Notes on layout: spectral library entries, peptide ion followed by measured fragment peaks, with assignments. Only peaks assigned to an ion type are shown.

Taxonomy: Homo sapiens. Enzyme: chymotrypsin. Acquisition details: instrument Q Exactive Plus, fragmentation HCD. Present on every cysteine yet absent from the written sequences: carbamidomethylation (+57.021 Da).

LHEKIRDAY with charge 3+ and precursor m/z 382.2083
102.055 25 immonium E
110.071 912 immonium H
112.087 24 immonium R-NH3
136.075 898 immonium Y
182.081 534 y1
223.155 322 a2
239.114 109 internal HE-CO
249.098 87 internal HE-H2O
251.150 704 b2
253.117 83 y2
267.108 253 internal HE
344.513 359 y8 3+
376.207 30 prec-H2O 3+
380.193 93 b3
389.238 38 b6 2+
395.203 29 internal HEK
437.745 26 b7-H2O 2+
438.240 36 b7-NH3 2+
438.731 90 y7-H2O 2+
446.753 235 b7 2+
447.738 80 y7 2+
456.253 27 internal IRDA
473.759 42 b8-NH3 2+
482.271 140 b8 2+
507.260 41 y8-H2O 2+
513.314 32 internal KIRD
516.266 999 y8 2+
524.245 161 y4
527.326 24 internal EKIR
637.330 172 y5
765.423 308 y6
876.449 26 y7-H2O
894.466 233 y7
Confidence: almost certain

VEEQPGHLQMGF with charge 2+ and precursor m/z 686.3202
101.071 156 immonium Q
102.055 150 immonium E
104.053 211 immonium M
110.072 195 immonium H
120.081 335 immonium F
166.086 378 y1
189.069 114 internal MG
201.123 824 a2
223.108 402 y2
229.118 999 b2
240.098 263 internal EQ-H2O
241.081 131 internal EE-H2O
242.151 140 internal LQ
251.151 38 internal HL
258.109 212 internal EQ
259.091 60 internal EE
292.140 126 internal PGH
354.148 136 y3
358.161 237 b3
369.141 87 internal EEQ-H2O
387.149 60 internal EEQ
405.224 188 internal PGHL
486.219 96 b4
533.281 297 internal PGHLQ
664.325 248 internal PGHLQM
777.351 69 b7
789.366 68 y7
869.393 73 y8-NH3
886.423 932 y8
890.435 85 b8
997.458 119 y9-NH3
1018.494 191 b9
1125.508 85 y10-H2O
1143.519 103 y10
1149.523 44 b10
1272.560 39 y11
Confidence: almost certain

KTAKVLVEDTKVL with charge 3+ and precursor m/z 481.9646
102.055 410 immonium E
132.102 999 y1
212.140 198 b2-H2O
213.160 333 y2-H2O
230.149 837 b2
231.171 462 y2
301.187 187 b3
312.708 177 b6-NH3 2+
321.222 170 b6 2+
429.280 272 b4
460.314 314 y4
476.288 395 prec-NH3 3+
510.340 260 b5-H2O
528.352 291 b5
575.343 364 y5
607.369 233 b11 2+
624.406 163 b6-NH3
641.437 253 b6
658.393 252 y12 2+
686.375 259 y6-H2O
704.381 655 y6
785.439 328 y7-H2O
803.456 406 y7
984.564 190 b9
1085.623 386 b10
Confidence: almost certain